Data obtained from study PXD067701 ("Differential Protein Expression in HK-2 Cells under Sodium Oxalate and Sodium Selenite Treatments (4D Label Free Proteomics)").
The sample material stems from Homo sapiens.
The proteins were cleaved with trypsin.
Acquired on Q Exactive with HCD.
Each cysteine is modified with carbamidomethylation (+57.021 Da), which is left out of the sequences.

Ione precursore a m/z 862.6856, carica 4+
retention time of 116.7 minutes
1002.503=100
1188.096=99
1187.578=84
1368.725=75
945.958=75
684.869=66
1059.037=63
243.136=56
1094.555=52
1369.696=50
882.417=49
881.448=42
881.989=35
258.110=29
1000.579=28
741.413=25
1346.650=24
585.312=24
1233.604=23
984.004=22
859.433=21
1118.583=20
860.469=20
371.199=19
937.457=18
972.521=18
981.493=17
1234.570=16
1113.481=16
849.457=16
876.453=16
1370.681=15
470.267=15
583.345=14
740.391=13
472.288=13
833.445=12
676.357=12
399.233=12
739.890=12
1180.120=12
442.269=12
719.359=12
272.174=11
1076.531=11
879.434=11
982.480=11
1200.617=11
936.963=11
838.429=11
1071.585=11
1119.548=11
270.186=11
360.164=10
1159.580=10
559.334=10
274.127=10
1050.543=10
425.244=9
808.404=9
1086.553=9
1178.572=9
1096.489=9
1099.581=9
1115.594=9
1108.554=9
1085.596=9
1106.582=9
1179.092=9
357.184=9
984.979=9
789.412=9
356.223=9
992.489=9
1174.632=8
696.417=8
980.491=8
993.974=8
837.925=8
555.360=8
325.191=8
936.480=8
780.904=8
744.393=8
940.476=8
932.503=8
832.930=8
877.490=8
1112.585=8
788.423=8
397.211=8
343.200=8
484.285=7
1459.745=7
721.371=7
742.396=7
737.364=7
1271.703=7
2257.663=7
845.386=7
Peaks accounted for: 984.004 [y_18^2+]; 860.469 [y_7]; 876.453 [y_16^2+]; 740.391 [y_13^2+ isotope]; 739.890 [y_13^2+]; 272.174 [y_2]; 360.164 [b_3]; 1106.582 [y_9]; 789.412 [y_14^2+]; 780.904 [y_14-NH3^2+]; 940.476 [y_17^2+]; 832.930 [y_15^2+]
Best hit: VMEPDPNSENIAAISQSSVGSDLFVFKPSEPR - very likely, 90%
Modifications: none
Chemical formula: C150H235N39O52S
Monoisotopic mass: 3446.6664 Da
Bond coverage: 10 of 31
Protein's organism: Homo sapiens
Measured neutral mass: 3446.713 Da